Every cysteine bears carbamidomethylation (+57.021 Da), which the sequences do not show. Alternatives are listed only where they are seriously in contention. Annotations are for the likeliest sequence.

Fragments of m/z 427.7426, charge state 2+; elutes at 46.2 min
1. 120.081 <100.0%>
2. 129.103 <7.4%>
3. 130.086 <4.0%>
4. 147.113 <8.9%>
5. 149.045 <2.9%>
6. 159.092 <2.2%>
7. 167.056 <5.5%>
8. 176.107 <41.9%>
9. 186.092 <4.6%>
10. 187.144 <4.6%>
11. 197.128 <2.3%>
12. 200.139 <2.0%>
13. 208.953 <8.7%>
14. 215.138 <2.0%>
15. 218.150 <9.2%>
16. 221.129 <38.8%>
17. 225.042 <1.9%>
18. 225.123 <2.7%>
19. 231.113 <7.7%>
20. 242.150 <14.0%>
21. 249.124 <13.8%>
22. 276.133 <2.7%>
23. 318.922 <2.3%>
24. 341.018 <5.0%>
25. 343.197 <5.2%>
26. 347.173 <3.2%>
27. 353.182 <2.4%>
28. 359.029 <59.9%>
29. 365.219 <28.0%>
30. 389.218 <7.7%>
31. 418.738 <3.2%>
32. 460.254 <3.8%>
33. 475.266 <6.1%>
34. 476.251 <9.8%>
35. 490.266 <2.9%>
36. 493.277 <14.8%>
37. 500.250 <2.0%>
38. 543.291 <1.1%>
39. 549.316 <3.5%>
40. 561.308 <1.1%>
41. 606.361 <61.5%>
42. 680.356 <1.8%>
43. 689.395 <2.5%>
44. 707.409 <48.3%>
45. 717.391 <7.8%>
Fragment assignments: 120.081 is immonium F | 606.361 is y5 | 707.409 is y6 | 221.129 is a2 | 365.219 is y3 | 493.277 is y4 | 242.150 is LQ internal | 249.124 is b2 | 476.251 is y4-NH3 | 218.150 is y2 | 147.113 is y1 | 231.113 is b2-H2O | 389.218 is LQF internal | 129.103 is y1-H2O | 475.266 is y4-H2O | 343.197 is TLQ internal | 187.144 is TL-CO internal | 130.086 is y1-NH3 | 460.254 is LQFA internal | 347.173 is QFA internal | 418.738 is p-H2O^2+ | 490.266 is b4 | 276.133 is QF internal | 689.395 is y6-H2O | 197.128 is TL-H2O internal | 215.138 is TL internal | 200.139 is y2-H2O
Top candidate: FTLQFAK
Conf.: 99%
Formula: C42H63N9O10; Intensity explained: 72%; Protein: Platelet glycoprotein 4 (CD36, P16671); Position in protein: 379-385; Organism: Homo sapiens; Measured neutral mass: 853.471 Da; Order not fixed by the main ion series: none

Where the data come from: The sample under study is from Homo sapiens. Frag. method: HCD.